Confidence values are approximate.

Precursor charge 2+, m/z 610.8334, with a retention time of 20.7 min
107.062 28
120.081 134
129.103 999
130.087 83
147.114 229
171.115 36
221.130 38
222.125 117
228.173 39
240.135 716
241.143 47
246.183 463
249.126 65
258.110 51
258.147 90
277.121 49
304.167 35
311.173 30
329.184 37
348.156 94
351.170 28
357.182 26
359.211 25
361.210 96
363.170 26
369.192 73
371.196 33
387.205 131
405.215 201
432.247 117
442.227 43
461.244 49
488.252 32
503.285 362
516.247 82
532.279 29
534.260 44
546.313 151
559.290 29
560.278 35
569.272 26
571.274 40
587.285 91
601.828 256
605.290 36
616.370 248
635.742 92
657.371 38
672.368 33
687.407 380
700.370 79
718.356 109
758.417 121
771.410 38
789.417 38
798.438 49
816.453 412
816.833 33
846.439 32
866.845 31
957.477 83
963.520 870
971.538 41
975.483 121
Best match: EKFEAIAADVK
Confidence: secure
PTMs: none | Calculated monoisotopic mass: 1219.6449 Da | Error: +6.1 ppm | Intensity explained: 84% | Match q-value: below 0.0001
Fragment annotation: y1-H2O 129.103 | y9 963.520 | b2-H2O 240.135 | y2 246.183 | y8 816.453 | y7 687.407 | y5 503.285 | parent-H2O^2+ 601.828 | y6 616.370 | y1 147.114 | b3 405.215 | y10^2+ 546.313 | immonium F 120.081 | b3-H2O 387.205 | b9 975.483 | y4 432.247 | y3 361.210 | int(FEA) 348.156 | b5-H2O 587.285 | b2 258.147 | b9-H2O 957.477 | y1-NH3 130.087 | b4-H2O 516.247 | b6-H2O 700.370 | int(FE-CO) 249.126 | int(AAD) 258.110 | int(FEAI) 461.244 | int(FE) 277.121 | y8-H2O 798.438 | b4 534.260 | y2-H2O 228.173 | b7 789.417 | b7-H2O 771.410 | b5 605.290 | int(IAAD) 371.196

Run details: The sample: material: cells; genotype: wild type; treatment: electron donor: methanol; dose: 20 mM; medium: sulfate basal medium with cobalt and vitamin B12; time: mid-exponential phase. Proteins were digested with trypsin. Fragmentation by HCD; spectra measured on Orbitrap Exploris 480.